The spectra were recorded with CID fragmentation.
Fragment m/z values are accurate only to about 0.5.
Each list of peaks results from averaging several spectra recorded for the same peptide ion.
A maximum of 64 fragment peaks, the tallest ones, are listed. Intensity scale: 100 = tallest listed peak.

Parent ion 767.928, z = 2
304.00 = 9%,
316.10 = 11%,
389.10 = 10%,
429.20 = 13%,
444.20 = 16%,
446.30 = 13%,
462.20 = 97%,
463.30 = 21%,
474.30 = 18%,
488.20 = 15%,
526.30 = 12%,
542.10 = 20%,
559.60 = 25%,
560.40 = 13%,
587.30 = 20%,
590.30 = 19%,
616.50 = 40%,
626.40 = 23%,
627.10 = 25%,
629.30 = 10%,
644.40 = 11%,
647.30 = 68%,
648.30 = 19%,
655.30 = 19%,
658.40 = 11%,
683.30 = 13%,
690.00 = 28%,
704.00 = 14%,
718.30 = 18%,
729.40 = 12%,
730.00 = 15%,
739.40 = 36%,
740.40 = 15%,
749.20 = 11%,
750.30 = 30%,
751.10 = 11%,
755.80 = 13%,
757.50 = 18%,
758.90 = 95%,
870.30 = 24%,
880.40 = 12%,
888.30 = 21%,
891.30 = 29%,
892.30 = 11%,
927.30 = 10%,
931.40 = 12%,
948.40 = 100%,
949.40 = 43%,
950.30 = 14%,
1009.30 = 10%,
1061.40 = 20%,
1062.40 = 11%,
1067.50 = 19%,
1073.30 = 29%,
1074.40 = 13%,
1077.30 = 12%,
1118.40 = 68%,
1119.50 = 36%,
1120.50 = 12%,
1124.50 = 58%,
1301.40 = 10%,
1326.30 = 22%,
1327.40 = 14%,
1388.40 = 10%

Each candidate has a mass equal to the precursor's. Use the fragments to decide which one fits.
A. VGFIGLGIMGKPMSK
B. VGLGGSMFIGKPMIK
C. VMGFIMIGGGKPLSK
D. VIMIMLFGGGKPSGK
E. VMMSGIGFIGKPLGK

Answer: A

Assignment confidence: 0.99
Matched peaks: 304.00 b3, 389.10 a4, 446.30 y8²⁺ or a5, 462.20 y4, 463.30 y4+i, 474.30 b5, 559.60 y11²⁺, 587.30 b6, 590.30 y5, 616.50 y12²⁺, 644.40 b7, 647.30 y6, 648.30 y6+i, 690.00 y13²⁺, 718.30 y14²⁺, 739.40 b8-H2O, 740.40 b8-H2O+i, 758.90 p-H2O²⁺, 870.30 b9-H2O, 888.30 b9, 891.30 y8, 892.30 y8+i, 927.30 b10-H2O, 931.40 y9-NH3, 948.40 y9, 949.40 y9+i, 1061.40 y10, 1062.40 y10+i, 1073.30 b11, 1074.40 b11+i, 1118.40 y11, 1119.50 y11+i, 1301.40 b13, 1388.40 b14